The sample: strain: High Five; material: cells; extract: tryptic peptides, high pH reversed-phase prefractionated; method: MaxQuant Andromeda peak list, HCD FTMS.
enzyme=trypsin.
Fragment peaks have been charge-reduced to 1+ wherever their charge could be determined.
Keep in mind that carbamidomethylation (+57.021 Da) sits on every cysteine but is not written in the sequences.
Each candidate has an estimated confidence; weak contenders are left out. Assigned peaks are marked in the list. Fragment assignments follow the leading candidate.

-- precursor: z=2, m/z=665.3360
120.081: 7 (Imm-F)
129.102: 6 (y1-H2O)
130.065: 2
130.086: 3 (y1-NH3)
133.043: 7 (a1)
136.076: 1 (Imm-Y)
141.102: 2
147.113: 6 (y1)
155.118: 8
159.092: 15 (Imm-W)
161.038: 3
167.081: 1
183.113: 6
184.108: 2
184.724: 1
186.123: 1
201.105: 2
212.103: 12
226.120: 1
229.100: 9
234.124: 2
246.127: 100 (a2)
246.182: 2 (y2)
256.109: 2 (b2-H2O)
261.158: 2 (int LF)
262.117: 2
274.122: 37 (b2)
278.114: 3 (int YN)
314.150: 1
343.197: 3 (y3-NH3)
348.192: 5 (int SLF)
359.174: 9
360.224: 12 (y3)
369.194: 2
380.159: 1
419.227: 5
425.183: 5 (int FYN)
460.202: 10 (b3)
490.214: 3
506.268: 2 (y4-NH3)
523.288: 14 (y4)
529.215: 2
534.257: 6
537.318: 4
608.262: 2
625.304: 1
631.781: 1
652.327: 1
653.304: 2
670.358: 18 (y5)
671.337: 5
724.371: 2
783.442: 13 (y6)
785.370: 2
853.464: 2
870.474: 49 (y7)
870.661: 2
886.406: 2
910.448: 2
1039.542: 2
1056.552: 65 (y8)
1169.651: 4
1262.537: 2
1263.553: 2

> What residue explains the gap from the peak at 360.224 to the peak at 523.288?
Gap of 163.064 observed, consistent with residue mass 163.063 for tyrosine (Y).

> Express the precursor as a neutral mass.
The m/z less the proton mass (1.00728), all multiplied by 2, is 1328.657 Da.

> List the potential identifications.
CLWSLFYNVK [almost certain]